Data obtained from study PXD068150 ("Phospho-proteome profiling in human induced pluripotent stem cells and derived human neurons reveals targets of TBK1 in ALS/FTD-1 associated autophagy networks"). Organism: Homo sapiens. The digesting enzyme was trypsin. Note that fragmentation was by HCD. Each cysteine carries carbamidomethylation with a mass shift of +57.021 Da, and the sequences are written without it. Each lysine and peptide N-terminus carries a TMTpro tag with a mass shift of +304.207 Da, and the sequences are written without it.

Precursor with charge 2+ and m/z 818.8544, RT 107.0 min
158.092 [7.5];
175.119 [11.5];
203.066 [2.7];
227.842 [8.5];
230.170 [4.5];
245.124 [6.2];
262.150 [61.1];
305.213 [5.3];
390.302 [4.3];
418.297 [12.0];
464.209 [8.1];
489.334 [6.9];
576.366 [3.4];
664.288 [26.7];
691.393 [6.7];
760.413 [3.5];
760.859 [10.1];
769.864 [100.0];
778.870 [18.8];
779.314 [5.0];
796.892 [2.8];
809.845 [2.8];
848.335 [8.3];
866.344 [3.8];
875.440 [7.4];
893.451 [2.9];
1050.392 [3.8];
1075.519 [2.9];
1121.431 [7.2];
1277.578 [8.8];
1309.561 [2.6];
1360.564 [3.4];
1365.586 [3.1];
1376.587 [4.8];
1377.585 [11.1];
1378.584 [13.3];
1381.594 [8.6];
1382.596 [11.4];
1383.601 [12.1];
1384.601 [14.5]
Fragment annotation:
- y1 +R, 175.119
- y2 +S, 262.150
- y4 +SD, 464.209
- y6 +AE, 664.288
- y7 +D, 779.314
- b1 +L, 418.297
- b2 +A, 489.334
- b3 +S, 576.366
- b4 +D, 691.393
- y1-17, 158.092
- y2-17, 245.124
- y8-98, 848.335
- y10-98, 1050.392
- y11-98, 1121.431
- b5-98, 760.413
- b6-98, 875.440
- b8-98, 1075.519
- b10-98, 1277.578
- a1, 390.302
- parent-98(2+), 769.864
- parent-18(2+), 809.845
- internal SD, 203.066
- intact tag, 305.213
ID: LASDS[Phospho]DAESDSR, high
Modified residues: phosphorylation on S5
Matched intensity: 70%
Protein: MAP kinase-activating death domain protein (MADD, Q8WXG6)
Position in protein: 816-827
Measured neutral mass: 1635.694 Da